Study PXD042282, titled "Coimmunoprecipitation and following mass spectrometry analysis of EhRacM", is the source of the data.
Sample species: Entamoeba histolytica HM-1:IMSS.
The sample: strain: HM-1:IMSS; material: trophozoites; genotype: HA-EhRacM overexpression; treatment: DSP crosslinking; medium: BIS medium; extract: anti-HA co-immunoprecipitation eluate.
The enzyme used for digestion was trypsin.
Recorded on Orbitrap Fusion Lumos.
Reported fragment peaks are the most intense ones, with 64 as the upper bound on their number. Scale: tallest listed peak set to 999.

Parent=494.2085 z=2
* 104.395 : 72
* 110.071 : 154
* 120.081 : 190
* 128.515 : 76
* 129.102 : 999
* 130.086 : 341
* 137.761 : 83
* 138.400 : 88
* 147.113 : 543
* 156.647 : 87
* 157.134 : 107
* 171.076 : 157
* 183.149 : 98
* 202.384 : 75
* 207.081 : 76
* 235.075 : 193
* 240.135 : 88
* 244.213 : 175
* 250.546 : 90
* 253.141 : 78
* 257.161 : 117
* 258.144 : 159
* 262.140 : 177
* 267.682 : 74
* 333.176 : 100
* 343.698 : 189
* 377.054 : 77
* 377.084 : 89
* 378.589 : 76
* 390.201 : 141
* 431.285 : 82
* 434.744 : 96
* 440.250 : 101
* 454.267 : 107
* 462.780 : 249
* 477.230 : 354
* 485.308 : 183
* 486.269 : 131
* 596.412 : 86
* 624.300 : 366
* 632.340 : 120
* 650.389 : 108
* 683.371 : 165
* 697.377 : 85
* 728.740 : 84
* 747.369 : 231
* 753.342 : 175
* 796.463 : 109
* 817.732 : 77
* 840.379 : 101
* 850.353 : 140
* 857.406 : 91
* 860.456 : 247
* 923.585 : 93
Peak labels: 147.113 (y1), 262.140 (y2), 333.176 (y3), 390.201 (y4), 477.230 (y5), 624.300 (y6), 753.342 (y7), 840.379 (y8), 235.075 (b2), 129.102 (y1-H2O), 130.086 (y1-NH3), 171.076 (b2-CH4SO), 207.081 (a2), 120.081 (immonium F)
Plausible peptides: {"M[Oxidation]SEFSGADK": "confident, 99%"}
Modifications: oxidation on M1; Chemical formula: C40H62N10O17S; Precursor error: +0.9 ppm; Matched intensity: 46%; Backbone bonds with an ion: 8 of 8; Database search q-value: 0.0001; Protein match: Thioredoxin (EHI_053840, C4MBD8); Residues: 84-92; Stretches of unproven order: none
Likely co-fragmented peptide: KLDM[Oxidation]PIQK, charge 2, m/z 494.78; its peaks: 485.308 (y4), 632.340 (y5), 747.369 (y6), 860.456 (y7)